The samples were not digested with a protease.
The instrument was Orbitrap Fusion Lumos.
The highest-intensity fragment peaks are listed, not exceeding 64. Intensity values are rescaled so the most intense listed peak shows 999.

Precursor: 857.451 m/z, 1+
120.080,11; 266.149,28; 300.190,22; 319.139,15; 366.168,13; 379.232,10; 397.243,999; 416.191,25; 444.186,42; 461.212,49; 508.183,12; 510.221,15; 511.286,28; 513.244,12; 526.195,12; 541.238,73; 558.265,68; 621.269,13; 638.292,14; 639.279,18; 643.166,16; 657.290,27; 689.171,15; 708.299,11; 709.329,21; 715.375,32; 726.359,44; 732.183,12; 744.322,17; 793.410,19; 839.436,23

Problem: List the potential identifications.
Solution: {"AAFGNPPAL": "99%"}

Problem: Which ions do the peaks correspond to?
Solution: y3 at 300.190 | y4 at 397.243 | y5 at 511.286 | y7 at 715.375 | b5 at 461.212 | b6 at 558.265 | b8 at 726.359 | y4-H2O at 379.232 | b5-NH3 at 444.186 | b6-NH3 at 541.238 | b7-NH3 at 638.292 | b8-NH3 at 709.329 | precursor-H2O at 839.436 | internal PPA at 266.149 | internal FGN at 319.139 | internal FGNP at 416.191 | immonium F at 120.080

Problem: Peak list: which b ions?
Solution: b5, b6 and b8.

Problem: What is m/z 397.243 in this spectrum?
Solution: The ion observed at m/z 397.243 is y4. It represents the last 4 residues (PPAL), charge 1+.

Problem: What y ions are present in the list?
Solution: y3, y4, y5 and y7.